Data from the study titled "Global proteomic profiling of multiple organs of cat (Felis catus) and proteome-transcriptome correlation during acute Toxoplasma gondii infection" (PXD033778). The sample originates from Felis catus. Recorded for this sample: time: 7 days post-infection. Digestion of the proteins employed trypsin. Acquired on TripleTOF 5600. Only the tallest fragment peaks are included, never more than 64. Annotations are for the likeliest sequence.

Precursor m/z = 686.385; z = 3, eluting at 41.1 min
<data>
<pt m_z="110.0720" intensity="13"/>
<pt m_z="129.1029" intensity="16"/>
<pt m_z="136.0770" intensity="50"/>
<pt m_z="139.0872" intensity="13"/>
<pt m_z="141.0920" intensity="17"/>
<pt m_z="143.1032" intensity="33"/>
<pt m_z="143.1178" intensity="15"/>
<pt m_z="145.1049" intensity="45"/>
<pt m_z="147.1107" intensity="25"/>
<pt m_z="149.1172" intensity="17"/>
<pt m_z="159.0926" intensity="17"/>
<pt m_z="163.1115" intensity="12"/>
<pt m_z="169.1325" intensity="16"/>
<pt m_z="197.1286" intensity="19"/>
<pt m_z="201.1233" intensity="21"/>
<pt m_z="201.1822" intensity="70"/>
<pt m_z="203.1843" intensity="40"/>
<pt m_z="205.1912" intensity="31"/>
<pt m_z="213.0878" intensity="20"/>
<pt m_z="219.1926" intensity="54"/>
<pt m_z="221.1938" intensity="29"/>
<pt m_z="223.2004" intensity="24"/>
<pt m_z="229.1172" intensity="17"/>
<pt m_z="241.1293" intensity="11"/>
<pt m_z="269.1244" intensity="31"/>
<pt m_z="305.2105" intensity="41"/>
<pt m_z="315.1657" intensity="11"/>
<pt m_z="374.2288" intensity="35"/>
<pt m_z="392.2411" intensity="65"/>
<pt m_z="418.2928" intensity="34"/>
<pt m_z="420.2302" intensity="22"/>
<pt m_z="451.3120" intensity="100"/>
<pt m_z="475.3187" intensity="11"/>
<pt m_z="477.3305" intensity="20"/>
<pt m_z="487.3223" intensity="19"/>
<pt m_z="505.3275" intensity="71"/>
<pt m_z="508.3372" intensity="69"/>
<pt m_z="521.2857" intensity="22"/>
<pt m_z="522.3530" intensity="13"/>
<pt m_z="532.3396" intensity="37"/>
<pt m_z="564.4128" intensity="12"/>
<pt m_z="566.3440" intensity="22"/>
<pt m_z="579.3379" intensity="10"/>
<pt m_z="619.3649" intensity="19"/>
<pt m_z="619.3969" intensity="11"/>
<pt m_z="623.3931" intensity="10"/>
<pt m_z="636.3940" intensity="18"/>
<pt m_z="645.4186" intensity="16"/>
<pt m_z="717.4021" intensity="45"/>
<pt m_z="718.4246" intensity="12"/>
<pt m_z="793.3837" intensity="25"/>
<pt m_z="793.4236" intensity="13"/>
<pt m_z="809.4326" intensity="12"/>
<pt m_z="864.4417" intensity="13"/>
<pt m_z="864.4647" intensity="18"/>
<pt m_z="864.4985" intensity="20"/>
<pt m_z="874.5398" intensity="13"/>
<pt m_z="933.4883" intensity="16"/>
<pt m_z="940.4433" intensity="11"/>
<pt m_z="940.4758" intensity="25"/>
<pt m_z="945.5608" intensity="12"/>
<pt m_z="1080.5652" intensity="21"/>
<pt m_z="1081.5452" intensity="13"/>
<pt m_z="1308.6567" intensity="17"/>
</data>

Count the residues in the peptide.
Peptide length = 13 residues.

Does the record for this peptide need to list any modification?
Yes, specifically an iTRAQ 8-plex tag on the N-terminus and an iTRAQ 8-plex tag on K13.

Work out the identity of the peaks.
305.2105 intact tag
392.2411 b1
451.3120 y1
477.3305 a2
487.3223 b2-H2O
505.3275 b2
508.3372 y2
619.3649 y3-NH3
636.3940 y3
717.4021 b4
864.4647 b5
864.4985 y5
933.4883 b6-H2O
1080.5652 b7
1308.6567 b9

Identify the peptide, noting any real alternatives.
[+304.2054]-SLPDFSELDLQGK[+304.2054], 99%

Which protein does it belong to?
RFX-type winged-helix domain-containing protein (RFX1, A0ABI8AT00), residues 693 to 705.